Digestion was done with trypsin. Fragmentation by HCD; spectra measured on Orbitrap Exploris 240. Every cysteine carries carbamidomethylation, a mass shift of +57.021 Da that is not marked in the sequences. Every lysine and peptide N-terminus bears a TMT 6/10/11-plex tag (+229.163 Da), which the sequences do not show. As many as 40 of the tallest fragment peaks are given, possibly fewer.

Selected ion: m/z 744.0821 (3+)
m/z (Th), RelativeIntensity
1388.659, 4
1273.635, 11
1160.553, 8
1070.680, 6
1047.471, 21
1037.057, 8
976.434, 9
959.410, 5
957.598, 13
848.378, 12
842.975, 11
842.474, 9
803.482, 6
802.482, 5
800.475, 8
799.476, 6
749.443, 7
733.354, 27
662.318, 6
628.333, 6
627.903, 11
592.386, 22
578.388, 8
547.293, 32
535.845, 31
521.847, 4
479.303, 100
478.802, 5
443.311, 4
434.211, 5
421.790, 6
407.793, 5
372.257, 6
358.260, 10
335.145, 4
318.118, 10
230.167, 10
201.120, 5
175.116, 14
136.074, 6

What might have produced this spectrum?
GKVVDLLAQDADIVCR (confidence 0.99)

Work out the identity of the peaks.
b(5)^2 = 479.30, y(4) = 547.29, b(6)^2 = 535.85, y(6) = 733.35, b(7)^2 = 592.39, y(9) = 1047.47, y(1) = 175.12, b(5) = 957.60, y(7) = 848.38, b(8)^2 = 627.90, y(11) = 1273.64, b(12)^2 isotope = 842.98, y(2)-NH3 = 318.12, tag ion = 230.17, y(8) = 976.43, b(12)^2 = 842.47, y(10) = 1160.55, b(10)^2 = 749.44, b(4)^2 = 421.79, b(3)^2 = 372.26, y(5) = 662.32, b(6) = 1070.68, y(3) = 434.21, y(8)-NH3 = 959.41, y(12) = 1388.66, y(2) = 335.15

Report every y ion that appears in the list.
y1, y2, y3, y4, y5, y6, y7, y8, y9, y10, y11 and y12.

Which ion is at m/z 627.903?
m/z 627.903 is b(8)^2: the first 8 residues (GKVVDLLA), charge 2+.

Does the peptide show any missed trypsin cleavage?
1 altogether: after K2.

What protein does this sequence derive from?
Adenylosuccinate synthetase isozyme 2 (Adss2, P46664), residues 44 to 59.